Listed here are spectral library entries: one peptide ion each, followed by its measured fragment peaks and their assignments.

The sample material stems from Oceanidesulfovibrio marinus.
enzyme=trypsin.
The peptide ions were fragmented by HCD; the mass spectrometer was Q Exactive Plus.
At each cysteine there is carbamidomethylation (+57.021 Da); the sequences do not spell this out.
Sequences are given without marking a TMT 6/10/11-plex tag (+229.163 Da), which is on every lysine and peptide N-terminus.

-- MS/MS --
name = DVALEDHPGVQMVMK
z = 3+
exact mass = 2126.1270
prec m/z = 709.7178
m/e,Height,label
110.072,0.78,Imm-H
136.076,0.59,
141.102,0.10,
155.081,0.24,internal PG
169.097,0.22,
175.119,0.29,
226.154,0.15,
230.170,0.46,tag ion
248.180,0.22,
254.149,0.22,internal PGV
298.139,0.43,
335.688,0.09,
345.196,0.13,b1+
376.275,0.77,y1+
382.208,0.28,internal PGVQ
397.208,0.11,
414.290,0.20,
446.236,0.23,
461.202,0.08,
477.323,0.34,
491.263,0.21,
505.261,0.33,b7++
507.316,0.65,y2+
513.249,0.13,internal PGVQM
515.303,0.16,b3+
533.292,0.11,
559.816,0.98,y8++
563.302,0.08,
582.298,0.31,b9++
597.290,0.36,
606.382,0.61,y3+
609.357,0.08,
610.412,0.14,
612.318,0.09,internal PGVQMV
617.834,0.29,
618.385,0.16,
628.394,0.09,
631.832,0.31,b10++
646.375,0.31,
676.387,0.13,
677.404,0.46,
678.399,0.11,
682.378,0.25,
695.860,0.38,b11++
703.713,0.14,precursor-H2O+++
737.425,0.49,y4+
744.445,0.17,
757.428,0.20,b5+
761.381,0.39,b12++
776.470,0.13,
846.471,0.10,
865.482,0.40,y5+
872.456,1.00,b6+
874.464,0.54,
964.552,0.10,y6+
974.516,0.17,
981.522,0.20,a7+
985.505,0.12,
1009.516,0.52,b7+
1021.572,0.16,y7+
1037.530,0.44,
1073.605,0.19,
1118.625,0.26,y8+
1261.701,0.12,
Confidence: high, 99%